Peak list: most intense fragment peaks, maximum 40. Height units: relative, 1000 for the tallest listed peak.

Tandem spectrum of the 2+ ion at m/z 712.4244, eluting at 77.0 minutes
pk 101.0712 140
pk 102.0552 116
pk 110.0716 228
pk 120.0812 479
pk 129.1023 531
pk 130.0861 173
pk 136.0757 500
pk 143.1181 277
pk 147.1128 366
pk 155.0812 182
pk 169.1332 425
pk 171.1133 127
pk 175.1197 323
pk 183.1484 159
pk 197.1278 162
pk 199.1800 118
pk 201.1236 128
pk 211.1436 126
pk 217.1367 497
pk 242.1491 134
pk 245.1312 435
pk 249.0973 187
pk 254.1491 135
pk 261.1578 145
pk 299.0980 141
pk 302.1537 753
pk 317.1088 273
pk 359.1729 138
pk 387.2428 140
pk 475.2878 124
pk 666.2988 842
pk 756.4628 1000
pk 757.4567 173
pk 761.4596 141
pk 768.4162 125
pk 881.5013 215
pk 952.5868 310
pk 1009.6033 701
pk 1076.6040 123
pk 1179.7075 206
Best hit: IMGIGPVPAISGALK 99%
PTMs: none; Precursor error: +5.2 ppm; Matched intensity: 48%; Cleavages seen: 7 of 14; Taxon: Homo sapiens; Observed mass: 1422.834 Da; Residues the ladder does not order: I1-M2, P6-V7, P8-I10, S11-L14
Fragment ions: y1 at 147.1128 | y5 at 475.2878 | y8 at 756.4628 | y10 at 952.5868 | y11 at 1009.6033 | y13 at 1179.7075 | b2 at 245.1312 | b3 at 302.1537 | y1-H2O at 129.1023 | y1-NH3 at 130.0861 | a2 at 217.1367 | internal GAL at 242.1491 | internal GPV at 254.1491 | internal MGIG at 359.1729

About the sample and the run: Sample species: Homo sapiens. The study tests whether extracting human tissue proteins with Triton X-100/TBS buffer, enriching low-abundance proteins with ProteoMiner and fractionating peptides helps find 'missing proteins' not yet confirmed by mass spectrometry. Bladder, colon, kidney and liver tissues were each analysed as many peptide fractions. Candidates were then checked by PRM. Conditions of this sample: material: liver tissue; method: LC-MS/MS, Q Exactive HF. Fragmentation: HCD.